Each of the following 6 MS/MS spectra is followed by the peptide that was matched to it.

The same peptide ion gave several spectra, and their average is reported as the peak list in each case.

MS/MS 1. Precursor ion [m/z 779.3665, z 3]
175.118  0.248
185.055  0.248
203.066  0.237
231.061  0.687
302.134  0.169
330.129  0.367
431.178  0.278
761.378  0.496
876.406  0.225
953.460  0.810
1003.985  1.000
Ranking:
1. DDVTGEELTTRKDDQEETVR (prob. 90%)
Ions assigned: 175.118 -> y1; 761.378 -> y6; 876.406 -> y7; 953.460 -> y16^2+; 1003.985 -> y17^2+; 231.061 -> b2; 330.129 -> b3; 431.178 -> b4; 203.066 -> a2; 302.134 -> a3

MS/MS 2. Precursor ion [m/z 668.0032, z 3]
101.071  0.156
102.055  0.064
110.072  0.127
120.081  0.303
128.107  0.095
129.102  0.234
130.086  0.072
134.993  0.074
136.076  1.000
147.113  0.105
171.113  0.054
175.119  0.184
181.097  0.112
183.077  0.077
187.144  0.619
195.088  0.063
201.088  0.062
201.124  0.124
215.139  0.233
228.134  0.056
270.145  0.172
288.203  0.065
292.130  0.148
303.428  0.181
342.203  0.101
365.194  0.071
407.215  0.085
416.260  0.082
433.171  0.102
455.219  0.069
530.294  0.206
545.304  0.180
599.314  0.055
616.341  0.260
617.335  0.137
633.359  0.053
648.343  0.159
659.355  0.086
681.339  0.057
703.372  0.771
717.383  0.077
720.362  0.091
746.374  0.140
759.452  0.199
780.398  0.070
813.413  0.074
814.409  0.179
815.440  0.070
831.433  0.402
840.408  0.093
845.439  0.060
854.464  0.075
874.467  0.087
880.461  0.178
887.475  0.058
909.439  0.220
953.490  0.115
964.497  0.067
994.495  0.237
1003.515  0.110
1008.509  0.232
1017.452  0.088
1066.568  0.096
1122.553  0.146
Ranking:
1. DLM[Oxidation]KIEYVYQSAEQLR (prob. 99%)
Ions assigned: 175.119 -> y1; 288.203 -> y2; 416.260 -> y3; 545.304 -> y4; 616.341 -> y5; 703.372 -> y6; 831.433 -> y7; 994.495 -> y8; 617.335 -> b5; 746.374 -> b6; 909.439 -> b7; 455.219 -> b7^2+; 1008.509 -> b8; 813.413 -> y7-H2O; 814.409 -> y7-NH3; 407.215 -> y7-H2O^2+; 845.439 -> b7-CH4SO; 201.124 -> a2; 183.077 -> internal AE-H2O; 201.088 -> internal AE; 292.130 -> internal YQ; 101.071 -> Imm-Q; 102.055 -> Imm-E; 136.076 -> Imm-Y

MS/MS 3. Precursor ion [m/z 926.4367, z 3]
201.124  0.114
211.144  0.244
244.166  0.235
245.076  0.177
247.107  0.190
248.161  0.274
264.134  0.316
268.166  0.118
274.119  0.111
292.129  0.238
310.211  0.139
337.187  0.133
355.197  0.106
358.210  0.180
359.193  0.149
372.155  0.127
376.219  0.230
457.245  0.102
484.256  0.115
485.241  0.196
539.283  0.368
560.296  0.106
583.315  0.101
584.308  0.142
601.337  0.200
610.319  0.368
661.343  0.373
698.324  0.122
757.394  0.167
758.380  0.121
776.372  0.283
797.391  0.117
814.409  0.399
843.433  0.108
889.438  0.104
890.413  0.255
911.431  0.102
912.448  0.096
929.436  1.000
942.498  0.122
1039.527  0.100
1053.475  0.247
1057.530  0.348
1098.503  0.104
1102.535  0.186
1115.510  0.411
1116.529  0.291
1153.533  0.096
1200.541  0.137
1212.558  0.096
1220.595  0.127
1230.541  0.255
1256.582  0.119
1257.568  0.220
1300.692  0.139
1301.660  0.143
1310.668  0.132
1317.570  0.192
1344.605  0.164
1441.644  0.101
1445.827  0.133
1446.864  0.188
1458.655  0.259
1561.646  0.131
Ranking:
1. APVSVQNFVDYVNSGFYNN[Deamidated]TTFHR (prob. 98%)
Ions assigned: 560.296 -> y4; 661.343 -> y5; 776.372 -> y6; 890.413 -> y7; 1053.475 -> y8; 1200.541 -> y9; 1257.568 -> y10; 1344.605 -> y11; 1458.655 -> y12; 1098.503 -> y18^2+; 268.166 -> b3; 355.197 -> b4; 843.433 -> b8; 942.498 -> b9; 1057.530 -> b10; 1220.595 -> b11; 1153.533 -> y19-H2O^2+; 337.187 -> b4-H2O; 1039.527 -> b10-H2O; 1301.660 -> b12-H2O; 274.119 -> internal SGF-H2O; 292.129 -> internal SGF

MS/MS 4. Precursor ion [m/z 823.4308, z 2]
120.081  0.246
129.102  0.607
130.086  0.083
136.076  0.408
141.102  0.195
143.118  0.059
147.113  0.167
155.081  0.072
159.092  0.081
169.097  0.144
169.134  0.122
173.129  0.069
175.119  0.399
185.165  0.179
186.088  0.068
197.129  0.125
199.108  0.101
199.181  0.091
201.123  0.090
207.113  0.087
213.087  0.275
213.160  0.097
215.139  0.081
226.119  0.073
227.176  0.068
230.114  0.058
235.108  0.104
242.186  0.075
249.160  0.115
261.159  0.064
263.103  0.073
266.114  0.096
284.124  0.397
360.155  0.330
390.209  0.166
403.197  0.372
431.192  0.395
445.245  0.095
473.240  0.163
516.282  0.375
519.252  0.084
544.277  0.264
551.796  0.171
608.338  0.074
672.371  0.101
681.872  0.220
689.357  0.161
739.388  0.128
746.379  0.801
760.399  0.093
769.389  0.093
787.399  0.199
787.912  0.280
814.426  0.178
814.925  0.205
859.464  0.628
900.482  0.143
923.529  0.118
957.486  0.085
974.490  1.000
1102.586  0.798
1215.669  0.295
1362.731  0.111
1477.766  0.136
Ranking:
1. APDFLKDIGGLETNR (prob. 99%)
Ions assigned: 175.119 -> y1; 390.209 -> y3; 519.252 -> y4; 689.357 -> y6; 746.379 -> y7; 859.464 -> y8; 974.490 -> y9; 1102.586 -> y10; 551.796 -> y10^2+; 1215.669 -> y11; 608.338 -> y11^2+; 1362.731 -> y12; 681.872 -> y12^2+; 1477.766 -> y13; 739.388 -> y13^2+; 787.912 -> y14^2+; 169.097 -> b2; 284.124 -> b3; 431.192 -> b4; 544.277 -> b5; 672.371 -> b6; 787.399 -> b7; 900.482 -> b8; 266.114 -> b3-H2O; 769.389 -> b7-H2O; 141.102 -> a2; 403.197 -> a4; 516.282 -> a5; 814.426 -> p-H2O^2+; 814.925 -> p-NH3^2+; 213.087 -> internal PD; 235.108 -> internal DF-CO; 242.186 -> internal LK; 261.159 -> internal FL; 263.103 -> internal DF; 360.155 -> internal PDF; 473.240 -> internal PDFL; 120.081 -> Imm-F

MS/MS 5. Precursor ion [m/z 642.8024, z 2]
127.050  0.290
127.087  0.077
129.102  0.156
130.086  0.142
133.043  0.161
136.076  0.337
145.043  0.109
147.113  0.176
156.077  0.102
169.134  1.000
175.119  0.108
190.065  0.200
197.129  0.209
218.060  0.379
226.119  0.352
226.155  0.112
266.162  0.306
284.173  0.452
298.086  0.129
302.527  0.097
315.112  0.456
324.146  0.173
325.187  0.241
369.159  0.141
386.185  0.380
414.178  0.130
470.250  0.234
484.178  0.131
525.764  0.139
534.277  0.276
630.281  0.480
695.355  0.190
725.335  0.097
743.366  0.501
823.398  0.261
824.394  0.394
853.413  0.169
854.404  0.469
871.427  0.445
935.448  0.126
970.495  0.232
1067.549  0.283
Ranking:
1. C[Carbamidomethyl]GPVQIC[Carbamidomethyl]WHK (prob. 99%)
Ions assigned: 147.113 -> y1; 284.173 -> y2; 470.250 -> y3; 630.281 -> y4; 743.366 -> y5; 871.427 -> y6; 970.495 -> y7; 1067.549 -> y8; 534.277 -> y8^2+; 218.060 -> b2; 315.112 -> b3; 414.178 -> b4; 129.102 -> y1-H2O; 130.086 -> y1-NH3; 266.162 -> y2-H2O; 854.404 -> y6-NH3; 525.764 -> y8-NH3^2+; 133.043 -> a1; 190.065 -> a2; 386.185 -> a4; 169.134 -> internal PV-CO; 197.129 -> internal PV; 324.146 -> internal WH; 325.187 -> internal PVQ; 484.178 -> internal C[Carbamidomethyl]WH

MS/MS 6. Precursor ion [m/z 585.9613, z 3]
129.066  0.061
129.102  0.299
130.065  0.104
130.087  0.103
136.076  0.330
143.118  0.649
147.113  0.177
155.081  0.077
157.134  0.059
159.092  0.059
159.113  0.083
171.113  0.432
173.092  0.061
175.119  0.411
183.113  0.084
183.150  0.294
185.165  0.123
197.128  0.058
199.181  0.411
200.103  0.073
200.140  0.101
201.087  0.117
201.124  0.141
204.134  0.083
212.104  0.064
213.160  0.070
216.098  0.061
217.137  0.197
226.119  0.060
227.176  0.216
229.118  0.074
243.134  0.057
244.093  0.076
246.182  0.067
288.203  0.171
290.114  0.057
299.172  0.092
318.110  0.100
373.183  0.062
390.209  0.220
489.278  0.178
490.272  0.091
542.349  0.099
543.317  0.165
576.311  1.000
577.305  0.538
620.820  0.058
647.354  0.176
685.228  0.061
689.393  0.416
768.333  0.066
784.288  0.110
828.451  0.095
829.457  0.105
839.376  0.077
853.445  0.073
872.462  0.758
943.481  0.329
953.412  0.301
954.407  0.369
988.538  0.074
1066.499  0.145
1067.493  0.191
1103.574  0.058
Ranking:
1. AVVMDHDAN[Deamidated]IISVSQR (prob. 99%)
Ions assigned: 175.119 -> y1; 390.209 -> y3; 489.278 -> y4; 576.311 -> y5; 689.393 -> y6; 988.538 -> y9; 1103.574 -> y10; 620.820 -> y11^2+; 171.113 -> b2; 768.333 -> b7; 839.376 -> b8; 954.407 -> b9; 1067.493 -> b10; 373.183 -> y3-NH3; 143.118 -> a2; 577.305 -> y5 iso1

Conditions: The sample was sourced from Escherichia coli. How were the ions fragmented? By HCD.